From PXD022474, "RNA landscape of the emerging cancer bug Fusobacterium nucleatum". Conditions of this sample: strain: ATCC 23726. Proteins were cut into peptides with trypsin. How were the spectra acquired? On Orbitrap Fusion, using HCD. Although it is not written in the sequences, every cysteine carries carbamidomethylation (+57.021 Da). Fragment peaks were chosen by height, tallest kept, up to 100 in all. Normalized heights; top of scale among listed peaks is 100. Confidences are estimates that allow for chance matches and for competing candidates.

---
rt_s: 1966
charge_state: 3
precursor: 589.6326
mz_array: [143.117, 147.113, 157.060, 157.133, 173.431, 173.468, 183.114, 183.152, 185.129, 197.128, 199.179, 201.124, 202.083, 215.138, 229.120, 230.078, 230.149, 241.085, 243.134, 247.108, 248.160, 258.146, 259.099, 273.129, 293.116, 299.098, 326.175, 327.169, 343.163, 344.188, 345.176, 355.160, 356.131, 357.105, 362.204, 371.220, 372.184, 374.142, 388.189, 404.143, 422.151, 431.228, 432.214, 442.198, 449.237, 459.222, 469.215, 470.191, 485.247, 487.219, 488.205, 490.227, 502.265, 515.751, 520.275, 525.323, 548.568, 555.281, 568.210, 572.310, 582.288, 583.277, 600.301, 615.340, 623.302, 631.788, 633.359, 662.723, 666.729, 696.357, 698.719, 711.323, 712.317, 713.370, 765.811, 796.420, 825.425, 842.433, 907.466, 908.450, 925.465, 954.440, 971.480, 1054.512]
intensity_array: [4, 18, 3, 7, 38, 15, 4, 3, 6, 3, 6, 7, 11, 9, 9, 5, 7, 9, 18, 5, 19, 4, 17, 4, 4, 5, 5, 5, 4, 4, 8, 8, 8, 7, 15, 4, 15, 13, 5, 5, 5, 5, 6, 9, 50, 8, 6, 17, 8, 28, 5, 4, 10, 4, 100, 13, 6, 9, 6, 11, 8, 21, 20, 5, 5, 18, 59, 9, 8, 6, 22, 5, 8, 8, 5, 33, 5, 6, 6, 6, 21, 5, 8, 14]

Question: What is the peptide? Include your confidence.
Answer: IDNSGILEEYLASNTK - 99%

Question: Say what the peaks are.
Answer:
147.113  y1
157.133  int. LA-CO
185.129  int. LA
201.124  a2
202.083  int. NS
229.120  b2
230.078  int. DN
230.149  y2-H2O
243.134  int. LE
248.160  y2
258.146  int. SGI
293.116  int. EY
343.163  b3
344.188  y3-H2O
345.176  y3-NH3
362.204  y3
431.228  y4-H2O
432.214  y4-NH3
449.237  y4
459.222  a5
470.191  b5-NH3
487.219  b5
502.265  y5-H2O
520.275  y5
572.310  a6
582.288  b6-H2O
583.277  b6-NH3
600.301  b6
615.340  y6-H2O
633.359  y6
696.357  b7-NH3
796.420  y7
842.433  b8
907.466  y8-H2O
908.450  y8-NH3
925.465  y8
954.440  b9-NH3
971.480  b9
1054.512  y9

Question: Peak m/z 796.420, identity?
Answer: m/z 796.420 corresponds to y7, i.e. the last 7 residues (YLASNTK), charge 1+.

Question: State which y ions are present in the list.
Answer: y1, y2, y3, y4, y5, y6, y7, y8 and y9.